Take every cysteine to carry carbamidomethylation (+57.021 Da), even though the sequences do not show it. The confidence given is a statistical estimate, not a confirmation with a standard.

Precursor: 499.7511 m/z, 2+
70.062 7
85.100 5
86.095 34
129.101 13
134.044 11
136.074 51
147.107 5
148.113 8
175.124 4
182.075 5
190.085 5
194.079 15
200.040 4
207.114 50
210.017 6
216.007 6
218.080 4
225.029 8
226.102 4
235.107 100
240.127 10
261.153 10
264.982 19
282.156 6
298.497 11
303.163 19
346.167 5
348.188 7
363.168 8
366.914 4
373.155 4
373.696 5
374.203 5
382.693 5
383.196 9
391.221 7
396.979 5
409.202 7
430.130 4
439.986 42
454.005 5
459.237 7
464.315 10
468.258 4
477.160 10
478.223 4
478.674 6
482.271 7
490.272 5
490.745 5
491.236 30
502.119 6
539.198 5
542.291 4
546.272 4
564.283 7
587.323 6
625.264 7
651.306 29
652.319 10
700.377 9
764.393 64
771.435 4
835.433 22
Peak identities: imm(L/I) 86.095, y1-H2O 129.101, imm(Y) 136.074, a2 207.114, b2 235.107, y2 261.153, b3 348.188, y7-H2O++ 373.696, y7++ 382.693, precursor-H2O++ 490.745, precursor-NH3++ 491.236, y5 564.283, y6 651.306, y7 764.393, y8-CH4SO 771.435, y8 835.433
Proposed peptides:
1) YALSM(+15.99)GVNK, 0.99
Modifications: oxidation on M5 | Precursor mass error: -2.6 ppm | Backbone bonds with an ion: 5 of 8 | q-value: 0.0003 | Measured neutral mass: 997.488 Da | Order taken from the database: M5-V7, N8-K9

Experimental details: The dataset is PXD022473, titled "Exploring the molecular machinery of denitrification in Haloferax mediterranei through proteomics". Species: Haloferax mediterranei ATCC 33500. Experimental condition: strain: R-4 (ATCC 33500); material: membrane fraction (detergent micelles); genotype: wild type; treatment: anaerobic with 50 mM nitrate (denitrifying); time: 6 days anaerobic incubation; medium: 20% salt water with 0.5% yeast extract; extract: Triton X-100 solubilised membrane proteins; method: reversed-phase peptide LC, positive ESI QTOF, Auto MS/MS. Enzyme used for proteolysis: trypsin. Fragmentation type: CID.